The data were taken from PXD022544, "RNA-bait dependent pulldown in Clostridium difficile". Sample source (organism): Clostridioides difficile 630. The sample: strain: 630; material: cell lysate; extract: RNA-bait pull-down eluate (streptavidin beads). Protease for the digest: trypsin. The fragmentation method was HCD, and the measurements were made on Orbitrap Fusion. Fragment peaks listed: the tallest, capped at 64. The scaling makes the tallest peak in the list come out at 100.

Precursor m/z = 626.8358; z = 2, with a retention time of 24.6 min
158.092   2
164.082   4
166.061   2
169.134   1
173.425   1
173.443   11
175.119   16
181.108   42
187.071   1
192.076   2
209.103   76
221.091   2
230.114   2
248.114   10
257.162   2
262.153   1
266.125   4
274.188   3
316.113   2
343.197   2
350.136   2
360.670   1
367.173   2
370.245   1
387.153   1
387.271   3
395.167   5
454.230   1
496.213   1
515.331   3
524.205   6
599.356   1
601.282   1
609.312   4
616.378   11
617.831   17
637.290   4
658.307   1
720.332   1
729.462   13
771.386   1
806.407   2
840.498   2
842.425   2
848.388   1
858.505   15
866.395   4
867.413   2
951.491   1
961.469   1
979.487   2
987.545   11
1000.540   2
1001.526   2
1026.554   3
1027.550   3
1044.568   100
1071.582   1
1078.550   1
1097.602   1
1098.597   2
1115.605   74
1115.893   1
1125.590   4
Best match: HAGEEITQLVR 99%
Mods: none
Chemical formula: C53H89N17O18
Calculated monoisotopic mass: 1251.6571 Da
Share of listed intensity explained: 89%
Cleavages seen: 10 of 10
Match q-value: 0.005
Organism: Clostridioides difficile
Measured neutral mass: 1251.657 Da
Peptide ends: one end was not made by the enzyme
Residues whose order the peaks leave open: none
Peak labels:
158.092: y_1-NH3
175.119: y_1
181.108: a_2
187.071: int(GE)
209.103: b_2
230.114: int(TQ)
248.114: b_3-H2O
257.162: y_2-NH3
266.125: b_3
274.188: y_2
316.113: int(GEE)
343.197: int(ITQ)
360.670: b_7-H2O 2+
367.173: a_4
370.245: y_3-NH3
387.153: int(AGEE)
387.271: y_3
395.167: b_4
496.213: a_5
515.331: y_4
524.205: b_5
599.356: y_5-NH3
616.378: y_5
617.831: parent-H2O 2+
637.290: b_6
720.332: b_7-H2O
729.462: y_6
840.498: y_7-H2O
848.388: b_8-H2O
858.505: y_7
866.395: b_8
951.491: a_9
961.469: b_9-H2O
979.487: b_9
987.545: y_8
1026.554: y_9-H2O
1027.550: y_9-NH3
1044.568: y_9
1078.550: b_10
1097.602: y_10-H2O
1115.605: y_10